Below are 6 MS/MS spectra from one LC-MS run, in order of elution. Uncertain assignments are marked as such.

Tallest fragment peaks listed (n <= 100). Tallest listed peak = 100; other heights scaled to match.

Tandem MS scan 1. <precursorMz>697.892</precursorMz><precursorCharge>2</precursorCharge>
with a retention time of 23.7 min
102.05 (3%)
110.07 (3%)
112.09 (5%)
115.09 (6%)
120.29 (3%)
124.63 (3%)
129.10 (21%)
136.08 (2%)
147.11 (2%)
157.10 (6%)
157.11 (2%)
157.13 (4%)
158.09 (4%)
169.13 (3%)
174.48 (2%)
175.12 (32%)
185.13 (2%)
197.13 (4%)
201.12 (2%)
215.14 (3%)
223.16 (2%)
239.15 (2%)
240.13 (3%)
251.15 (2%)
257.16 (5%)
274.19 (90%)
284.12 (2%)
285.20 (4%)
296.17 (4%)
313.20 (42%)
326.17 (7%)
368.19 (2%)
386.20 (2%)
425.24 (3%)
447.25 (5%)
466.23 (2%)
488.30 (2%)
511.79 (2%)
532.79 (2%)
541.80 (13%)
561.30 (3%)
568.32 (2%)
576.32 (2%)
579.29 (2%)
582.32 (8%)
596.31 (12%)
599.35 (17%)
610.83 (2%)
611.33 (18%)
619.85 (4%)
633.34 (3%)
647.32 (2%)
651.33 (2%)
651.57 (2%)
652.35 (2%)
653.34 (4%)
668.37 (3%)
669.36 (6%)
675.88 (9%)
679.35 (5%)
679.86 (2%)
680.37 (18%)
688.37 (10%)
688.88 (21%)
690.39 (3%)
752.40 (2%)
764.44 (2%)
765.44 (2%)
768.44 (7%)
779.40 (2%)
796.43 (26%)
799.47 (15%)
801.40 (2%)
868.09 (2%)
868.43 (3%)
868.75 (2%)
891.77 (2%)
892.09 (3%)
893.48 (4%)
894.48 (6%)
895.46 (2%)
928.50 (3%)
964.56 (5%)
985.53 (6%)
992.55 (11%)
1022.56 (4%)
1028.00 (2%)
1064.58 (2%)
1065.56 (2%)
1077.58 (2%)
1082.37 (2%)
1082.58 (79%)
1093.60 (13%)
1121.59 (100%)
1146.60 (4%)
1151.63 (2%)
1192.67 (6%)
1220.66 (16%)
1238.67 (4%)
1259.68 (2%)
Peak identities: 1121.59: b11 | 274.19: y2 | 1082.58: y10 | 313.20: b3 | 175.12: y1 | 796.43: b8 | 688.88: parent-H2O^2 | 129.10: a2 | 611.33: y11-NH3^2 | 599.35: y5 | 1220.66: b12 | 799.47: y7 | 541.80: y10^2 | 1093.60: a11 | 596.31: b6 | 992.55: b10 | 582.32: y5-NH3 | 326.17: int(PVE) | 768.44: a8 | 1192.67: a12 | 157.10: b2 | 985.53: y9 | 679.35: b7-H2O | 447.25: b9^2 | 257.16: y2-NH3 | 112.09: imm. R-NH3 | 964.56: a10 | 296.17: b3-NH3 | 893.48: b9 | 158.09: y1-NH3 | 285.20: a3 | 619.85: y11^2 | 197.13: int(VP) | 102.05: imm. E | 561.30: b11^2 | 425.24: int(VPVE) | 169.13: int(VP-CO) | 928.50: y8 | 779.40: b8-NH3 | 386.20: y3-NH3 | 284.12: int(PGE) | 1064.58: y10-H2O | 532.79: y10-H2O^2 | 579.29: b6-NH3 | 157.11: y1-H2O | 610.83: b12^2 | 568.32: a6 | 201.12: int(TV) | 1065.56: y10-NH3
Ranking: {"GVRPGETVPVEVR": 0.99}
Mods: none
Bonds covered: 10 of 12
From protein: PDZ/DHR/GLGF domain protein (Amuc_0175, B2ULX5)
Species: Akkermansia muciniphila

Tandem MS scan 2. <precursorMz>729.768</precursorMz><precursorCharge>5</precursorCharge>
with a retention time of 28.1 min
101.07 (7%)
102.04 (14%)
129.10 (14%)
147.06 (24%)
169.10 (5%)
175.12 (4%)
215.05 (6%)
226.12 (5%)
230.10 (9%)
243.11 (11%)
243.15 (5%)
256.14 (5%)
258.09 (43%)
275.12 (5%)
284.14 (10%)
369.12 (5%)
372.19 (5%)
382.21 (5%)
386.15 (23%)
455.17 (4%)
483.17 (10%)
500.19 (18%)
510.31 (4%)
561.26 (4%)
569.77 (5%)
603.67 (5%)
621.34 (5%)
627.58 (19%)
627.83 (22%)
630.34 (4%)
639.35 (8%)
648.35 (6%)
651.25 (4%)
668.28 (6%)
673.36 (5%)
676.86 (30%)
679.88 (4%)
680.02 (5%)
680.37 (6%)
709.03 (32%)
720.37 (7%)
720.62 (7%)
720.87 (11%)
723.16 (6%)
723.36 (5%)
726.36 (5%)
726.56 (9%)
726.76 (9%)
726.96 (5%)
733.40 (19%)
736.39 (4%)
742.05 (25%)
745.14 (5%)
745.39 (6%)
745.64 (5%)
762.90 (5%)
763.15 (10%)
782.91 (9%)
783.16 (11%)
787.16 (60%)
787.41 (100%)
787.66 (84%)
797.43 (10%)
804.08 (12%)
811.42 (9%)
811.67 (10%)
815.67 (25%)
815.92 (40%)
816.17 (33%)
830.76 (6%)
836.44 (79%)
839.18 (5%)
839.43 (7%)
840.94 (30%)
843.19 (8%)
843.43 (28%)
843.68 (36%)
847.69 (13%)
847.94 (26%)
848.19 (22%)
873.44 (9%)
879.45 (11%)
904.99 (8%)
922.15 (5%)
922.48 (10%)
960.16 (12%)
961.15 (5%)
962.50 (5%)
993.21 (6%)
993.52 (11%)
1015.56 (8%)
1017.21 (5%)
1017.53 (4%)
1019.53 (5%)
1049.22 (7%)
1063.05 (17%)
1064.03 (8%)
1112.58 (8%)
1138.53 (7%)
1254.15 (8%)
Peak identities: 836.44: y23^3 | 258.09: b2 | 709.03: y20^3 | 676.86: y13^2 | 840.94: y16^2 | 742.05: y21^3 | 386.15: b3 | 733.40: y14^2 | 500.19: b4 | 1063.05: y20^2 | 102.04: a1 | 804.08: y22^3 | 960.16: y26^3 | 879.45: y24^3 | 797.43: y15^2 | 922.48: y25^3+i | 483.17: b4-NH3 | 230.10: a2 | 726.56: parent-NH3^5+i | 726.76: parent-NH3^5+2i | 1112.58: y21^2 | 1254.15: y23^2 | 904.99: y17^2 | 639.35: y12-H2O^2 | 101.07: imm. Q | 1138.53: b10 | 1049.22: y29^3 | 648.35: y12^2 | 668.28: b6 | 726.36: parent-NH3^5 | 962.50: y18^2 | 369.12: b3-NH3 | 603.67: y17^3 | 680.02: y19^3 | 922.15: y25^3 | 673.36: y7 | 1019.53: y19^2 | 726.96: parent-NH3^5+3i | 569.77: b10^2 | 372.19: int(NKE) | 382.21: int(NPAV) | 561.26: b10-NH3^2 | 651.25: b6-NH3 | 175.12: y1
Ranking: {"[+26.0157]-CQQNPAVNKEPWVSNDKSQLGGFVYRPGVSSAR": 0.65, "other": 0.35}

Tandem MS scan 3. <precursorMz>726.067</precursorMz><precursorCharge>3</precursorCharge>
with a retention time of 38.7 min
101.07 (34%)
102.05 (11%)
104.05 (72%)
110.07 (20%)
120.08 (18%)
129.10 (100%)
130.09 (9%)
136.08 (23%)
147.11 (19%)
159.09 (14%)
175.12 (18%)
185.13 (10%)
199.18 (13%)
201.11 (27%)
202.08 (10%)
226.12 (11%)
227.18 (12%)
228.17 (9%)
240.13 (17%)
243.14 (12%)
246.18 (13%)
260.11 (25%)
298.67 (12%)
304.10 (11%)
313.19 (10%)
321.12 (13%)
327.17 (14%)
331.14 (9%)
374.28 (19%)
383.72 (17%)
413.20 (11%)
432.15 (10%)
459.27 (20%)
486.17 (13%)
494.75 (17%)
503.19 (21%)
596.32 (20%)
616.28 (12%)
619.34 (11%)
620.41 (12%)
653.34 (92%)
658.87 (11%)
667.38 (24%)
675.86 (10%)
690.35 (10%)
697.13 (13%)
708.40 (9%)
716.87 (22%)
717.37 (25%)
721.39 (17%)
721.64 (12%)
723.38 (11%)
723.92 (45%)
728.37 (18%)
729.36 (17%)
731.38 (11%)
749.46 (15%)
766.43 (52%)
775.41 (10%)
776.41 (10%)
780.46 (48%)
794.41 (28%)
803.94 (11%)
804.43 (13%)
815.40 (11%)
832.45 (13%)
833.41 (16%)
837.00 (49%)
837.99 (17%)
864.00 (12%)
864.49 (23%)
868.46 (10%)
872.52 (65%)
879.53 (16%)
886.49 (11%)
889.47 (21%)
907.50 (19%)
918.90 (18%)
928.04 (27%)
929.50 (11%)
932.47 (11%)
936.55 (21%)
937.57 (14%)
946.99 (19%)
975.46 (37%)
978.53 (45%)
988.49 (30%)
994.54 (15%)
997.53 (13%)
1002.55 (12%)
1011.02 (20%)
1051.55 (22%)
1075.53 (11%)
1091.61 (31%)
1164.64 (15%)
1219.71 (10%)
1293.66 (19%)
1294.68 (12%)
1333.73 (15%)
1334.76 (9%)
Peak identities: 129.10: y1-H2O | 104.05: imm. M | 872.52: y15^2 | 837.00: y14^2 | 780.46: y13^2 | 978.53: y8 | 723.92: y12^2 | 101.07: imm. Q | 1091.61: y9 | 928.04: y16-NH3^2 | 667.38: y11^2 | 503.19: b5 | 936.55: y16^2 | 147.11: y1 | 374.28: y3 | 120.08: imm. F | 729.36: b7 | 749.46: y6 | 486.17: b5-NH3 | 246.18: y2 | 1294.68: b12-NH3 | 616.28: b6 | 864.00: y15-NH3^2 | 620.41: y5 | 102.05: imm. E | 658.87: y11-NH3^2 | 304.10: b3 | 313.19: int(QAL) | 1219.71: y10 | 432.15: b4 | 228.17: y2-H2O | 130.09: y1-NH3
Ranking: {"GDMQALLLNKINDEFVKVK via the M+1 peak": 0.99}
Mods: none
Bonds covered: 14 of 18
From protein: Hyalurononglucosaminidase (Amuc_0052, B2ULA9)
Species: Akkermansia muciniphila

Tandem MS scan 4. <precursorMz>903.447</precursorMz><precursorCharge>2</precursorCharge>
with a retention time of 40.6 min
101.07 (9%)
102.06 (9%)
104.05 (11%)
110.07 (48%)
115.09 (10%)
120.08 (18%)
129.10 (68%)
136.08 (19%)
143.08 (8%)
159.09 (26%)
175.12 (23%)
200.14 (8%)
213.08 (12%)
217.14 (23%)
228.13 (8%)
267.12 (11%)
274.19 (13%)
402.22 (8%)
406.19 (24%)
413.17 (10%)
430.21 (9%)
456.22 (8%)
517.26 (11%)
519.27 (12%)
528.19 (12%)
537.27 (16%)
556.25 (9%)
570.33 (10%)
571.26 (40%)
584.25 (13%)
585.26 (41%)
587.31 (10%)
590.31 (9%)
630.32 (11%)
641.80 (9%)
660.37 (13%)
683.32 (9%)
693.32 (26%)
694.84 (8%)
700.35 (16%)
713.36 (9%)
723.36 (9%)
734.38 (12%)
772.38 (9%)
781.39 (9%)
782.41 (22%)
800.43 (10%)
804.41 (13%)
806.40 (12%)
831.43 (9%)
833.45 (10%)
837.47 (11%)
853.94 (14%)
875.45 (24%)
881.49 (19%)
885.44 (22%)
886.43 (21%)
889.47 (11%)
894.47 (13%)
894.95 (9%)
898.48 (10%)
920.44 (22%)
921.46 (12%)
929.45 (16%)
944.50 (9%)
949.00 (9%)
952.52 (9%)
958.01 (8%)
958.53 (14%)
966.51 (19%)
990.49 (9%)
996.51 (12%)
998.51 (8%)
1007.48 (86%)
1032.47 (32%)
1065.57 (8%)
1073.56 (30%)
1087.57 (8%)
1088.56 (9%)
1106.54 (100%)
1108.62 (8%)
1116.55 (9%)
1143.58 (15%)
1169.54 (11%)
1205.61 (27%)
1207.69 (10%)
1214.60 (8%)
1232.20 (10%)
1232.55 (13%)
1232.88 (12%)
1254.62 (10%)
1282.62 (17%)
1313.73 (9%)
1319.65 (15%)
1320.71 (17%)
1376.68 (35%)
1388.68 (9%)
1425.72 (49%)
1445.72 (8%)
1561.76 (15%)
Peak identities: 1106.54: y10 | 1007.48: y9 | 1376.68: y13 | 1205.61: y11 | 693.32: y6 | 406.19: y3 | 217.14: a2 | 175.12: y1 | 920.44: y8 | 886.43: b10 | 700.35: b8 | 1561.76: y16 | 1319.65: y12 | 584.25: b7-NH3 | 806.40: y7 | 519.27: y4 | 104.05: imm. M | 590.31: y5 | 683.32: b8-NH3 | 430.21: b5 | 781.39: y16^2 | 772.38: y16-H2O^2 | 228.13: int(LGG) | 402.22: a5
Ranking: {"MLGGAGNVVSNLCALGC[+71.0371]R": 0.75, "other": 0.25}

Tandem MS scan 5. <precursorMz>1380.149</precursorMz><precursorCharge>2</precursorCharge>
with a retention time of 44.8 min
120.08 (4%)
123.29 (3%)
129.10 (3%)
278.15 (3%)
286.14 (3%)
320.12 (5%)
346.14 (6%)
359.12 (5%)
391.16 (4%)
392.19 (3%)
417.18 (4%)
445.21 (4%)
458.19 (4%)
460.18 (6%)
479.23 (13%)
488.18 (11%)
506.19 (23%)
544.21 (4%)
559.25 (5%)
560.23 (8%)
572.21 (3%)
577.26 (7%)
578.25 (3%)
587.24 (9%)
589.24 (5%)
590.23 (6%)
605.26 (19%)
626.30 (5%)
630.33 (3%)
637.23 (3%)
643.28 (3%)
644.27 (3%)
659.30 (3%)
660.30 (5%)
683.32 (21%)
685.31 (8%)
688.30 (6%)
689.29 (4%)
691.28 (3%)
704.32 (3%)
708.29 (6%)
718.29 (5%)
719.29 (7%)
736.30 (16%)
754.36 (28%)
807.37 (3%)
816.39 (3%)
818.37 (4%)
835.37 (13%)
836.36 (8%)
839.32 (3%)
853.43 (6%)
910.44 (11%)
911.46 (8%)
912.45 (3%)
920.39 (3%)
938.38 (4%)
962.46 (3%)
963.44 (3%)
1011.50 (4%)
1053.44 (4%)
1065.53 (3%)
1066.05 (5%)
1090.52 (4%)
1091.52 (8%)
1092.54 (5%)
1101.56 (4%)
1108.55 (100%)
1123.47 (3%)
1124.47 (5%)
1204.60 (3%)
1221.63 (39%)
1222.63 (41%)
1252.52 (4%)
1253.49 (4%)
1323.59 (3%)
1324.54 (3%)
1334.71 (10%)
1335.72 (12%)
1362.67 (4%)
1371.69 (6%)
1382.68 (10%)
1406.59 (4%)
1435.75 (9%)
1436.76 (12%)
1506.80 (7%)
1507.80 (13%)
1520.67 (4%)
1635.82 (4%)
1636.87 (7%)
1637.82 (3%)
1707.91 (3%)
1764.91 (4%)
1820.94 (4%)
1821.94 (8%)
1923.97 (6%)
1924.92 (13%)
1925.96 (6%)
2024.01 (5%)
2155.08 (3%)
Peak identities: 1108.55: y11 | 1222.63: y12+i | 1221.63: y12 | 754.36: y7 | 506.19: b5 | 683.32: y6 | 605.26: b6 | 736.30: b7 | 479.23: y4 | 835.37: b8 | 1507.80: y15+i | 1436.76: y14+i | 1335.72: y13+i | 488.18: b5-H2O | 910.44: y9 | 1334.71: y13 | 587.24: b6-H2O | 1435.75: y14 | 1091.52: y11-NH3 | 1821.94: y19+i | 1506.80: y15 | 577.26: a6 | 719.29: b7-H2O+i | 1923.97: y20 | 853.43: y8 | 346.14: int(DVM) | 359.12: int(GDAD) | 320.12: b3 | 718.29: b7-H2O | 1124.47: b12+i | 626.30: y5 | 1090.52: y11-H2O | 417.18: int(ADVM) | 1635.82: y16 | 120.08: imm. F | 938.38: b9 | 1406.59: b15-H2O | 1820.94: y19 | 391.16: b4 | 1011.50: y10 | 129.10: y1-H2O | 962.46: y20^2 | 278.15: y2 | 807.37: a8 | 1123.47: b12 | 392.19: y3 | 1204.60: y12-NH3 | 286.14: int(ADV)
Ranking: {"FGDADVMVCGGAEATILPTGVAGFSNMK via the M+1 peak": 0.99}
Mods: none
Bonds covered: 22 of 27
From protein: 3-oxoacyl-[acyl-carrier-protein] synthase 2 (Amuc_1327, B2UKM8)
Species: Akkermansia muciniphila

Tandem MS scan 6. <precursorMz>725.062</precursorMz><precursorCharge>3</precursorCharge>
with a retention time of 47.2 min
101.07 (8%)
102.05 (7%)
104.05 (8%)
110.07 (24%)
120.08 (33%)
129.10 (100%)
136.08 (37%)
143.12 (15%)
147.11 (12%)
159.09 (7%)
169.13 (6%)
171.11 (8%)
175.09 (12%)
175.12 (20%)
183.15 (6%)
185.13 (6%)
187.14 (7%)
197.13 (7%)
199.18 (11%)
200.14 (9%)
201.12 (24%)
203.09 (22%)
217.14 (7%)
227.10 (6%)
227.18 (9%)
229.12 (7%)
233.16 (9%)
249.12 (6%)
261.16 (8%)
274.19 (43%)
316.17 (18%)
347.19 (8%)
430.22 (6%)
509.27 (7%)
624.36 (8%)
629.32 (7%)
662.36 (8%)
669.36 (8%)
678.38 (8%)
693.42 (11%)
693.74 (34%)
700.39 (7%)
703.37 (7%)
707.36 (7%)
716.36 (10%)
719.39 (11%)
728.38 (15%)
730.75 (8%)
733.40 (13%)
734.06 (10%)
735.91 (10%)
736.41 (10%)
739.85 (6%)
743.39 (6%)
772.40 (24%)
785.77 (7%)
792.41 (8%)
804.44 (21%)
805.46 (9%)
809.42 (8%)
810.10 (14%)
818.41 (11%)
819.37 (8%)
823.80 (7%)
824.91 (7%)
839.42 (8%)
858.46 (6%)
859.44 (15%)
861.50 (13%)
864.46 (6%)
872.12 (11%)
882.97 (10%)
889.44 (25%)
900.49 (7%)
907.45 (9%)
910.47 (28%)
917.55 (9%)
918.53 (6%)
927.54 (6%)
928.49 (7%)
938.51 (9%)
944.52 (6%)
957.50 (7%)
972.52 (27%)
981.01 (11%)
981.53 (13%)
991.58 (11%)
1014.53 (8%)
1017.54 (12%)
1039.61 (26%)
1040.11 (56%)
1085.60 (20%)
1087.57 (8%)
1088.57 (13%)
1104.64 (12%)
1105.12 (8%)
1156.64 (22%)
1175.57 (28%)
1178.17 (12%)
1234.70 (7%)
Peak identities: 129.10: y1-H2O | 120.08: imm. F | 972.52: b8 | 889.44: y8 | 772.40: b6 | 1156.64: b10 | 1085.60: b9 | 859.44: b7 | 1088.57: y10 | 147.11: y1 | 1017.54: y9 | 719.39: parent-NH3^3 | 818.41: y7 | 736.41: b13^2+i | 735.91: b13^2 | 347.19: y3 | 678.38: b12^2 | 509.27: y9^2 | 703.37: y6 | 159.09: imm. W | 102.05: imm. E | 430.22: b7^2 | 183.15: a2 | 864.46: b15^2 | 944.52: a8
Ranking: {"[+26.0157]-LAERFESLLAKADAWVAEK": 0.25, "other": 0.75}

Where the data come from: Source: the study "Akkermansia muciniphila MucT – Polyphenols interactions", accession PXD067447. Sample organism: Akkermansia muciniphila ATCC BAA-835. Digest: trypsin. These are HCD spectra acquired on Orbitrap Exploris 480.